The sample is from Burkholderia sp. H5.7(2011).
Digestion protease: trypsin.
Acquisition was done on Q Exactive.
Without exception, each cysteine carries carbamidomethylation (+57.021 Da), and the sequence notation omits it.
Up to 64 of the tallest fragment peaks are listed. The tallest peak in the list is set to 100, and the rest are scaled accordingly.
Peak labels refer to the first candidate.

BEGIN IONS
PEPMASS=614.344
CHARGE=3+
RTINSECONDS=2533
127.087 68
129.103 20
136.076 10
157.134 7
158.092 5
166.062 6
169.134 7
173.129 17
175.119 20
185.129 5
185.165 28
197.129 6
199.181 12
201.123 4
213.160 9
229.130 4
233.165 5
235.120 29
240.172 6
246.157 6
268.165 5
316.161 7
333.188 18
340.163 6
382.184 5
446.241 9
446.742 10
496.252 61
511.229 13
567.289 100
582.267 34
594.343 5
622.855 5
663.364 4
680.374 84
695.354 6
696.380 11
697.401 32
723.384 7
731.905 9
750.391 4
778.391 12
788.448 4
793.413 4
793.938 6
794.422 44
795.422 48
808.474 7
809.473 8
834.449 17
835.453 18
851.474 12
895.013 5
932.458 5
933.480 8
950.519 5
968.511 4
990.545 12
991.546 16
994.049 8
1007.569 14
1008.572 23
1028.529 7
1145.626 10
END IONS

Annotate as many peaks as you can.
ion	m/z
y(1) +R	175.119
y(2) +A	246.157
y(3) +S	333.188
y(4) +Y	496.252
y(5) +A	567.289
y(6) +L	680.374
y(7) +K[+43.0058]	851.474
b(2) +LV	213.160
b(5) +PHF	594.343
b(6) +E	723.384
b(7) +A	794.422
b(8)^2 +P	446.241
b(9) +V	990.545
y(1)-17	158.092
y(2)-17	229.130
y(3)-17	316.161
y(7)-17	834.449
a(2)	185.165
internal LA-28	157.134
internal VP-28	169.134
internal LA	185.129
internal VP	197.129
internal PH	235.120
internal APV	268.165
internal PHFE	511.229
internal PHFEA	582.267
imm. Y	136.076
y(7)-17 13C	835.453

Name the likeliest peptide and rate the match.
LVPHFEAPVK[+43.0058]LAYSAR [high]

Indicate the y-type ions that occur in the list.
y1, y2, y3, y4, y5, y6 and y7.

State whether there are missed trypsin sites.
None were missed.

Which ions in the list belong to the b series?
b2, b5, b6, b7, b8 and b9.

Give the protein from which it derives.
Glutamine synthetase (glnA, A0AA89CCD6, Burkholderia cepacia), residues 325 to 340 (other genes whose proteins hold it: 2).